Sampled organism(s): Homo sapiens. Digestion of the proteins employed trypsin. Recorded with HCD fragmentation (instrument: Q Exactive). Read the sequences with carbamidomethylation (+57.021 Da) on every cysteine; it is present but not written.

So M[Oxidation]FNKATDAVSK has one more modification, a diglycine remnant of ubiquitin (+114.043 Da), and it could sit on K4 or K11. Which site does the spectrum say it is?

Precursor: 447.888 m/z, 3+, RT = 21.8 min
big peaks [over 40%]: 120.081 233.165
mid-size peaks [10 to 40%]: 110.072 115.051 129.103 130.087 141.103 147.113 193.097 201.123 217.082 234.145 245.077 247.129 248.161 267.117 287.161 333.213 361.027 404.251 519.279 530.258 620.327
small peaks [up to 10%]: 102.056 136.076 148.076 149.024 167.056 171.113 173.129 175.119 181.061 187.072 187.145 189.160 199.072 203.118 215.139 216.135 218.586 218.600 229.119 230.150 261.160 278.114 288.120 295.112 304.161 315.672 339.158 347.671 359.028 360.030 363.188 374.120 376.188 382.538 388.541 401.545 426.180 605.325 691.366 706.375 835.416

Take y1 at 147.113, y2 at 234.145 and y6 at 620.327: this evidence fits K4 and not K11. K4 is the modified position, so the peptide reads M[Oxidation]FNK[GG]ATDAVSK.

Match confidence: confident
Peaks accounted for: Imm-F (120.081); y2 (234.145); y1-H2O (129.103); y1 (147.113); y6 (620.327); y1-NH3 (130.087); y5 (519.279); y4 (404.251); a2 (267.117); int. K[GG]ATD (530.258); y3 (333.213); y2-H2O (216.135); int. ATD (288.120); b2 (295.112); y7 (691.366)